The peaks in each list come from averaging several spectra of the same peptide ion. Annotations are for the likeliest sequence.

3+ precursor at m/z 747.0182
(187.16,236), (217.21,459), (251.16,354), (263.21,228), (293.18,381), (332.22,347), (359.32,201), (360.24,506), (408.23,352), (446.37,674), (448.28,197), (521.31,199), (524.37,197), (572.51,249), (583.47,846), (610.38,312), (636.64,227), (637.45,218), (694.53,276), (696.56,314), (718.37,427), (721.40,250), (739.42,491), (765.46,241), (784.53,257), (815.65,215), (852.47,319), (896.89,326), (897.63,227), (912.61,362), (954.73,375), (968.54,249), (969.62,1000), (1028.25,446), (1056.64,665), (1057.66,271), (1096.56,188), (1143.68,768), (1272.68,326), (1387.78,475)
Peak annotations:
b3: 332.22
y3: 359.32
y4: 446.37
y11²⁺: 572.51
y5: 583.47
b5: 610.38
y13²⁺: 694.53
y6: 696.56
y19³⁺: 718.37
b6-H2O: 721.40
b6: 739.42
y7-H2O: 765.46
y15²⁺: 815.65
b7: 852.47
y16²⁺: 896.89
b16²⁺: 897.63
y8: 912.61
y17²⁺: 954.73
y9: 969.62
y18²⁺: 1028.25
y10: 1056.64
y10 13C: 1057.66
b9: 1096.56
y11: 1143.68
y12: 1272.68
y13: 1387.78
Rank 1: SPFDYELDESSGESLHSVIK (98%)
Chemical formula: C98H147N23O37 | Matched intensity: 72%

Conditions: The origin of the sample is Zea mays. The fragments were produced by HCD. Fragment m/z values are accurate only to about 0.5.